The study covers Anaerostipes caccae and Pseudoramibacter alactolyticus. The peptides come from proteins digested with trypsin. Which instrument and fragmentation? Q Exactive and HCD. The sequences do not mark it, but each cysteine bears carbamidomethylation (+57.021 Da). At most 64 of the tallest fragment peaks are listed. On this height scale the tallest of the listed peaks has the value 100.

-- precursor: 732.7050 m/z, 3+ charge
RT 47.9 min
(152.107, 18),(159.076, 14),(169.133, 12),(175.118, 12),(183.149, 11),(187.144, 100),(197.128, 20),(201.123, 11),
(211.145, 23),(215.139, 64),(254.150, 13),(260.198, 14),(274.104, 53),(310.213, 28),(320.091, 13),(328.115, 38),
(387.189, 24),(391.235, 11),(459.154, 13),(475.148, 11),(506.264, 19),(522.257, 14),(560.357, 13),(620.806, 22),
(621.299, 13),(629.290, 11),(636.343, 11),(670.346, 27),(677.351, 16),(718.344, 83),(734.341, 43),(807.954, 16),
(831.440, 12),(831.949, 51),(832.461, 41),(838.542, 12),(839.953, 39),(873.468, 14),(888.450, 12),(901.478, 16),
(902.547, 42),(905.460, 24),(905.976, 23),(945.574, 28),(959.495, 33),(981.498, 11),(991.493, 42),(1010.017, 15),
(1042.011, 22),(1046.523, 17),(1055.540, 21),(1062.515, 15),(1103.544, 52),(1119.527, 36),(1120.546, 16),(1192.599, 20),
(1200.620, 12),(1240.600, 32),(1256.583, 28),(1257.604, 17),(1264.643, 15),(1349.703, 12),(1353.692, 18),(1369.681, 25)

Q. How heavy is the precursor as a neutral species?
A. In daltons, 2195.093, from (m/z − 1.00728) × 3.

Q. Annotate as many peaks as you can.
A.
159.076  internal-TG
183.149  internal-PL-CO
187.144  a2
197.128  b2-H2O
211.145  internal-PL
215.139  b2
254.150  b3-H2O
260.198  y2
274.104  internal-TGD
310.213  internal-PLV
320.091  internal-GDM[+15.9949]
328.115  internal-PDD
387.189  b4
391.235  y3
459.154  internal-PDDM
506.264  y4
560.357  internal-PLVLH
620.806  y12²⁺
621.299  y5
677.351  y13²⁺
718.344  y6
831.440  y7
831.949  y16²⁺
873.468  y17-CH4SO²⁺
888.450  y8
905.460  y17²⁺
959.495  y19-CH4SO²⁺
991.493  y19²⁺
1010.017  y20-CH4SO²⁺
1042.011  y20²⁺
1046.523  y10
1103.544  y11
1240.600  y12
1353.692  y13

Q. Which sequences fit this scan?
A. {"LTGDM[+15.9949]PLVLHGGTGIPDDMIK": "99%"}

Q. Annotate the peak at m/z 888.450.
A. m/z 888.450, ion y8, the last 8 residues (GIPDDMIK), charge 1+.